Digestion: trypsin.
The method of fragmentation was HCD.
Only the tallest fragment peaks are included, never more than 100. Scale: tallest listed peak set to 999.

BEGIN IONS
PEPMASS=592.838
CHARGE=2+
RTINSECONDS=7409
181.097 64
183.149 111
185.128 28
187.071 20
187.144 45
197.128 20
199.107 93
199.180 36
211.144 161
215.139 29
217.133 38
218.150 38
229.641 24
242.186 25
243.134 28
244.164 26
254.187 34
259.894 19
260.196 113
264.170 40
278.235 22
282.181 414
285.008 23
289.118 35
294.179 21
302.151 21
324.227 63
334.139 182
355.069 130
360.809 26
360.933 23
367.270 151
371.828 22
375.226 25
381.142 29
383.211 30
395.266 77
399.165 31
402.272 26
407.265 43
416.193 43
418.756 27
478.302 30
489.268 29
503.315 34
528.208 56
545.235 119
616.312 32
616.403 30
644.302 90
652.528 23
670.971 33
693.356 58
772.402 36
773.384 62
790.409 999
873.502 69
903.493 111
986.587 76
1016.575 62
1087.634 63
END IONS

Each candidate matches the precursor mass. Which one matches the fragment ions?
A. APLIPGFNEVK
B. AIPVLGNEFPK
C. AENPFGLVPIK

Option A. The b and y ions that match come to 8 for A, 4 for B and 1 for C.

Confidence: 99%
Ions assigned: 183.149 is internal-PL-CO, 211.144 is internal-PL, 254.187 is a3, 264.170 is b3-H2O, 282.181 is b3, 302.151 is internal-PGF, 324.227 is internal-PLI, 367.270 is a4, 375.226 is y3, 395.266 is b4, 416.193 is internal-PGFN, 478.302 is internal-PLIPG, 489.268 is y4, 545.235 is internal-PGFNE, 644.302 is internal-PGFNEV, 693.356 is y6, 772.402 is y7-H2O, 773.384 is y7-NH3, 790.409 is y7, 903.493 is y8, 1016.575 is y9